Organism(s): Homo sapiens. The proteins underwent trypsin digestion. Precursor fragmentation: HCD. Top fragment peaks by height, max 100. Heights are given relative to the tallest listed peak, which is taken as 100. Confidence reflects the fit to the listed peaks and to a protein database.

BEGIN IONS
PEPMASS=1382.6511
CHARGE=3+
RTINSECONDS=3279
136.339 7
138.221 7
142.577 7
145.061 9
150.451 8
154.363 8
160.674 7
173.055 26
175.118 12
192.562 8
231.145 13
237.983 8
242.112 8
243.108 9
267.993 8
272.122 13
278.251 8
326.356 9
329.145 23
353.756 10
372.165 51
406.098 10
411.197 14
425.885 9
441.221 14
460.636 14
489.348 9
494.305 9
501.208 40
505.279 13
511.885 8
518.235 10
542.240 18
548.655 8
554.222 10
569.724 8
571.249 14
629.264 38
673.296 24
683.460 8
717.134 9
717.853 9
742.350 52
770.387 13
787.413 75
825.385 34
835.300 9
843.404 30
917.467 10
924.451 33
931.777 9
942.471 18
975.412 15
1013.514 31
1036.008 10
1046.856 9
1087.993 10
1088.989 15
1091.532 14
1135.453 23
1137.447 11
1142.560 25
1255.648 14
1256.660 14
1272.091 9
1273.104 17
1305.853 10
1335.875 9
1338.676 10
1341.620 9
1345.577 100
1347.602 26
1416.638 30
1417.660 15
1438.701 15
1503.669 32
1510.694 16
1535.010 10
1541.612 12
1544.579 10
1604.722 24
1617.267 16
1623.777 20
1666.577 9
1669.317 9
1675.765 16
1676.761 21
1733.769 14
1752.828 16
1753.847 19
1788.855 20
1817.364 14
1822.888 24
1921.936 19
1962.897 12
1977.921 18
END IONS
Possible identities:
* [Carbamyl]-EVGGQGAGNTGGLEPVHPASLPDSSLATSAPLC[Carbamidomethyl]C[Carbamidomethyl]TLC[Carbamidomethyl]HER 90%
Theoretical neutral mass: 4144.9001 Da
Mass error: +7.6 ppm
Share of listed intensity explained: 33%
Backbone bonds with an ion: 19 of 39
From protein: Interferon regulatory factor 2-binding protein 2 (IRF2BP2, Q7Z5L9)
Position in protein: 473-512
Species: Homo sapiens
Fragment assignments:
a1	145.061
b1	173.055
y1	175.118
internal GGQ	243.108
b2	272.122
b3	329.145
y3	441.221
b6-NH3	554.222
b6	571.249
y10(2+)	673.296
y7	975.412
y19(2+)	1087.993
y8	1135.453
y23(2+)	1272.091
y10	1345.577
y11	1416.638
y26(2+)	1438.701
y12	1503.669
y13	1604.722
y14	1675.765
y14 M+1	1676.761
y33(2+)	1752.828
b19-H2O	1753.847
y15	1788.855
y17	1962.897
b39-NH3(2+)	1977.921